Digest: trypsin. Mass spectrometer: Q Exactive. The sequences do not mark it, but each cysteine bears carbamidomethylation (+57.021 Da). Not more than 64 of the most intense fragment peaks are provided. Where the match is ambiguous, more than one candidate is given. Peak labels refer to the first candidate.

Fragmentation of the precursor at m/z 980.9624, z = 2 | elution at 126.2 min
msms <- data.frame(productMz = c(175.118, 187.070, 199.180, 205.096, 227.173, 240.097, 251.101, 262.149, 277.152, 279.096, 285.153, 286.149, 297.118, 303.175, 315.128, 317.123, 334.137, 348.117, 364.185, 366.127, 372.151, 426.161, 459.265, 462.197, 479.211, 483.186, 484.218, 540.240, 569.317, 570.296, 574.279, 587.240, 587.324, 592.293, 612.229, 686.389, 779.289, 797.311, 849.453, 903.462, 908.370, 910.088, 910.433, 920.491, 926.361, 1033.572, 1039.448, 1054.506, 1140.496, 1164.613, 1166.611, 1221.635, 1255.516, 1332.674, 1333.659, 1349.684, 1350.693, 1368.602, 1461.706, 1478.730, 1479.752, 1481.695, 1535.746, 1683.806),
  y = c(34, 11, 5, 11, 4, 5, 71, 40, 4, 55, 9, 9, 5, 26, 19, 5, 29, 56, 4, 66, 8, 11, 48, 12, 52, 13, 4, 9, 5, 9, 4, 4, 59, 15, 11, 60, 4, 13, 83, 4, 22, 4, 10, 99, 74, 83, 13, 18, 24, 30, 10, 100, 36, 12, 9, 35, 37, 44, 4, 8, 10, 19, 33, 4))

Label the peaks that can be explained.
  1221.635 y11
  920.491 y8
  1033.572 y9
  849.453 y7
  251.101 a2
  686.389 y6
  587.324 y5
  279.096 b2
  459.265 y4
  1350.693 y12+i
  1349.684 y12
  175.118 y1
  1535.746 y14
  1164.613 y10
  334.137 int(FGE)
  303.175 y2
  315.128 int(GEQ)
  483.186 b4
  797.311 b7
  462.197 int(FGEQ)
  1332.674 y12-NH3
  426.161 b3
  612.229 b5
  187.070 int(GE)
  205.096 int(FG)
  570.296 y5-NH3
  286.149 y2-NH3
  285.153 int(VQG)
  372.151 int(GEQG)
  1478.730 y13
  317.123 int(QGM)
  297.118 int(GEQ-H2O)
  1461.706 y13-NH3
  779.289 b7-H2O
  903.462 y8-NH3

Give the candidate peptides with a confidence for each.
DYFGEQGMLAYVQGVQR (0.99)

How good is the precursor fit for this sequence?
The calculated m/z equals 980.9647; accordingly, the error equals -2.4 ppm.

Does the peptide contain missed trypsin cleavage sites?
The peptide contains none.

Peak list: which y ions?
y1, y2, y4, y5, y6, y7, y8, y9, y10, y11, y12, y13 and y14.

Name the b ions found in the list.
b2, b3, b4, b5 and b7.